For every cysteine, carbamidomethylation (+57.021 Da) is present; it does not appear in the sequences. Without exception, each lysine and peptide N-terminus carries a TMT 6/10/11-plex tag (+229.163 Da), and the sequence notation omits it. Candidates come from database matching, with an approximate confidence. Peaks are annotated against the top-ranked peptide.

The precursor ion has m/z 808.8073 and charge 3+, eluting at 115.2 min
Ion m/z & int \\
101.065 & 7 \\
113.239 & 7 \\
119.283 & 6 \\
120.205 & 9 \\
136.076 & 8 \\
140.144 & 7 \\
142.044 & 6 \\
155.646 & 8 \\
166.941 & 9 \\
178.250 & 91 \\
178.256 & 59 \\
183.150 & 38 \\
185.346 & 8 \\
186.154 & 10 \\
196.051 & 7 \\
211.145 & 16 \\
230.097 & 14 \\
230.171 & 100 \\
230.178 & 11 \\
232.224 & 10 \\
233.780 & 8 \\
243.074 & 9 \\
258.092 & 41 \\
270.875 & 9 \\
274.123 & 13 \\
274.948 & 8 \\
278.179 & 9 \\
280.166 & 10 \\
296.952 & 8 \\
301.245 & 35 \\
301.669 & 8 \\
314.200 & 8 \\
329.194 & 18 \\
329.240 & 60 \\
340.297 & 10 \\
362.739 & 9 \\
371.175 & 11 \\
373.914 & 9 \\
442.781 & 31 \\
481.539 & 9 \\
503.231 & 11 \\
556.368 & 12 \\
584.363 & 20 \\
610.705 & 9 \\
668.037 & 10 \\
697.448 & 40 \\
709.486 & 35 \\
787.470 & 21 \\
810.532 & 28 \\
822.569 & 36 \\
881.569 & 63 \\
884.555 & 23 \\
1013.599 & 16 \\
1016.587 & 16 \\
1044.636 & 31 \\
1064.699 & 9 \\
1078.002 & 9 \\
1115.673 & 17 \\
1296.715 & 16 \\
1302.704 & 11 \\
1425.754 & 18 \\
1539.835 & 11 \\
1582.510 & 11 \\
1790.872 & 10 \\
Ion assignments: 329.19 [y3+], 884.56 [y6+], 442.78 [y6++], 1013.60 [y7+], 329.24 [b1+], 709.49 [b5+], 822.57 [b6+], 1064.70 [b8+], 1296.72 [y10-CH4SO+], 1425.75 [y11-CH4SO+], 301.25 [a1+], 787.47 [prec-CH4SO+++], 556.37 [internal PTK], 230.17 [cleaved tag]
Candidate: VPIIGLLEM[Oxidation]AEEPTKPGR (fairly high)
PTMs: oxidation on M9
Formula: C103[13C]8H188N24[15N]2O31S
Calculated mass: 2423.3864 Da
Mass error: +5.6 ppm
Protein: Altronate dehydratase (Dhaf_4418, B8FVM1)
Position in protein: 256-273
Protein's organism: Desulfitobacterium hafniense
Measured neutral mass: 2423.400 Da
Order taken from the database: P2-G5, L7-E8, M9-E11, P13-K15, P16-R18

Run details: Organism: Desulfitobacterium hafniense DCB-2. Sample conditions: strain: DCB-2; material: cells; extract: OFF-Gel peptide fraction; fraction: 03. Proteins were proteolysed with trypsin. How were the spectra acquired? On Orbitrap Fusion Lumos, using HCD.